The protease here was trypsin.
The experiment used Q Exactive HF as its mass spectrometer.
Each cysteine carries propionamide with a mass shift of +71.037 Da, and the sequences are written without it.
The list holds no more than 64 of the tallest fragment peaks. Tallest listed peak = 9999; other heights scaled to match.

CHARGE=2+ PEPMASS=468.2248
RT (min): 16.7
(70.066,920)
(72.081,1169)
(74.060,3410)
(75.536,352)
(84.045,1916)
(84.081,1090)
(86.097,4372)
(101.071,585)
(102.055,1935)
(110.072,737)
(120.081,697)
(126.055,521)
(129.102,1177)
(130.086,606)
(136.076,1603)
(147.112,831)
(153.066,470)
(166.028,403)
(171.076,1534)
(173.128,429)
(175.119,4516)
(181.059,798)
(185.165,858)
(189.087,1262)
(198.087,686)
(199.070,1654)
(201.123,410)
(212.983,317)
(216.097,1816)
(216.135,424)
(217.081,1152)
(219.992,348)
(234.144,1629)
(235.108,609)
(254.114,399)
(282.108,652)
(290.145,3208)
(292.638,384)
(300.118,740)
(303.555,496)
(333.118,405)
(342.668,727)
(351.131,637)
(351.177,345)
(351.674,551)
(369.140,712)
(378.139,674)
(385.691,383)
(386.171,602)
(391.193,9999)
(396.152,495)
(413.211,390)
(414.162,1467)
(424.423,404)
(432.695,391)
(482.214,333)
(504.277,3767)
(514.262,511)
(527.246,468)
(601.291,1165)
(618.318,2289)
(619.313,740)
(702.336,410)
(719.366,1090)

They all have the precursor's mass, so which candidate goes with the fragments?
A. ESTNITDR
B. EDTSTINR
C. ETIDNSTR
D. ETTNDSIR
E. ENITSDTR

Result: A, ESTNITDR.

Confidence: confident, 99%
Matched peaks:
m/z 175.12: y1
m/z 290.15: y2
m/z 391.19: y3
m/z 504.28: y4
m/z 618.32: y5
m/z 719.37: y6
m/z 217.08: b2
m/z 601.29: y5-NH3
m/z 702.34: y6-NH3
m/z 351.18: y6-H2O++
m/z 351.67: y6-NH3++
m/z 199.07: b2-H2O
m/z 300.12: b3-H2O
m/z 414.16: b4-H2O
m/z 527.25: b5-H2O
m/z 102.06: a1
m/z 189.09: a2
m/z 198.09: int TN-H2O
m/z 216.10: int TN
m/z 74.06: T immonium
m/z 84.05: E-H2O immonium
m/z 86.10: L/I immonium